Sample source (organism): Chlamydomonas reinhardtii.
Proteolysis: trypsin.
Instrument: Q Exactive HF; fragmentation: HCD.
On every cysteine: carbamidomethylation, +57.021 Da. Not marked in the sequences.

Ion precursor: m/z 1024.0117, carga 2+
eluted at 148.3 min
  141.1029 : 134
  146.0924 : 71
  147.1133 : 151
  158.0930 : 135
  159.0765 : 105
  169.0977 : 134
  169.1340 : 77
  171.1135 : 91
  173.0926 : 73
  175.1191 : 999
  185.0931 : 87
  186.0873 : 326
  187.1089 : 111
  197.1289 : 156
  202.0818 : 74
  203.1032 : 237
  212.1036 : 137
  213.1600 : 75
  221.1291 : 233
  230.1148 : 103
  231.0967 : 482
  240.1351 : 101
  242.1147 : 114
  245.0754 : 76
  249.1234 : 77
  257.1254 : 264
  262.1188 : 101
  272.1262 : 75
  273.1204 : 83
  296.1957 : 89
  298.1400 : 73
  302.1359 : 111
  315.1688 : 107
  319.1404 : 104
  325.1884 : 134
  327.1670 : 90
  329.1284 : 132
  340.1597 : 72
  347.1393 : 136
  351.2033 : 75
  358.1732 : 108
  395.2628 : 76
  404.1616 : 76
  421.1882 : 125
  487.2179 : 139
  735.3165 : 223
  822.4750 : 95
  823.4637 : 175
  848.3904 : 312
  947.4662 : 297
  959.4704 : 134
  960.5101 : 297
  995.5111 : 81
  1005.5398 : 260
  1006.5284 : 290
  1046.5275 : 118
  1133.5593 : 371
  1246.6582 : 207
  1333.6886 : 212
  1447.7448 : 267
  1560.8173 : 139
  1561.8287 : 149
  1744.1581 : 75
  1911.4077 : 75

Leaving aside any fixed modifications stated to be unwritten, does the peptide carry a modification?
No modification to report.

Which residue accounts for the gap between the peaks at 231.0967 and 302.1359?
That is a gap of 71.0392, so it matches alanine (A) (residue mass 71.0371).

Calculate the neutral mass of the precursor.
2046.009 Da, where the mass equals 2 times (m/z − 1.00728).

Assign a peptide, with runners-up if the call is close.
TEAGQLNSLSVVLGQEMDR (confidence 0.99)

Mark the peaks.
175.12  y1
421.19  y3
735.32  y6
848.39  y7
947.47  y8
1046.53  y9
1133.56  y10
1246.66  y11
1333.69  y12
1447.74  y13
1560.82  y14
231.10  b2
302.14  b3
487.22  b5
158.09  y1-NH3
273.12  y2-NH3
404.16  y3-NH3
203.10  a2
169.10  internal SV-H2O
171.11  internal LG
186.09  internal GQ
187.11  internal SV
202.08  internal NS
213.16  internal VL
257.13  internal AGQ
315.17  internal LNS
1561.83  y14 isotope

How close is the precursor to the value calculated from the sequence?
The theoretical value, m/z 1024.0099, yields a relative error of +1.8 ppm.